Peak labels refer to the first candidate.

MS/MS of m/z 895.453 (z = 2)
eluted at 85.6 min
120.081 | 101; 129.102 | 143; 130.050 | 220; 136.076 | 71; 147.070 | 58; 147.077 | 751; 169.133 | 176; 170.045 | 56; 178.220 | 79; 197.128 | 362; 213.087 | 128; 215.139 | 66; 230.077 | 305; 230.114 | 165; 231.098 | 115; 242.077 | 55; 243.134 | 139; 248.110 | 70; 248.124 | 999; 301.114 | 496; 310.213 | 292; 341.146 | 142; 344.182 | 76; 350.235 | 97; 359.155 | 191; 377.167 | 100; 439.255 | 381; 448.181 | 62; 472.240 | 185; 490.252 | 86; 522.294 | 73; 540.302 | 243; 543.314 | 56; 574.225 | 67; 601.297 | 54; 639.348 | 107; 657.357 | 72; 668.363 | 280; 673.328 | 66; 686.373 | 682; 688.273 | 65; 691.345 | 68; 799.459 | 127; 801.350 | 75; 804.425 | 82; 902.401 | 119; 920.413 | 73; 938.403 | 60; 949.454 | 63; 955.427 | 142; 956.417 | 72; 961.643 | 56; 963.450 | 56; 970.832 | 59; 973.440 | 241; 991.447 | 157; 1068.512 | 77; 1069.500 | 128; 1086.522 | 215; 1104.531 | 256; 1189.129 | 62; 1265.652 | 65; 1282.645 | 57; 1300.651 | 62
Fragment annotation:
147.077	y1 +Q
248.124	y2 +T
377.167	y3 +E
490.252	y4 +I
686.373	y6 +PV
799.459	y7 +L
230.077	b2 +ND
301.114	b3 +A
448.181	b4 +F
920.413	b10
991.447	b11 +A
1104.531	b12 +L
1300.651	b14 +PV
130.050	y1-NH3
230.114	y2-H2O
231.098	y2-NH3
359.155	y3-H2O
472.240	y4-H2O
668.363	y6-H2O
688.273	b8-H2O
801.350	b9-H2O
902.401	b10-H2O
973.440	b11-H2O
1086.522	b12-H2O
1282.645	b14-H2O
963.450	a11
169.133	internal PV-CO
197.128	internal PV
215.139	internal LT
243.134	internal IE
310.213	internal LPV
344.182	internal IET
439.255	internal PVIE
540.302	internal PVIET
120.081	imm F
Matches:
1) NDAFGGGSLTALPVIETQ (confidence 0.99)
Modifications: none
Molecular formula: C78H124N20O28
Calculated mass: 1788.8894 Da
Explained intensity: 77%
Backbone bonds with an ion: 10 of 17

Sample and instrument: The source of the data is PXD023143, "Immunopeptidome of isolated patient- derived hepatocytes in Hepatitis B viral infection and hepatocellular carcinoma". Sampled organism(s): Homo sapiens. Experimental condition: extract: HLA-I bound peptides (immunoprecipitation). No protease digestion was performed before the peptides were measured. Acquisition details: instrument Orbitrap Fusion Lumos, fragmentation HCD.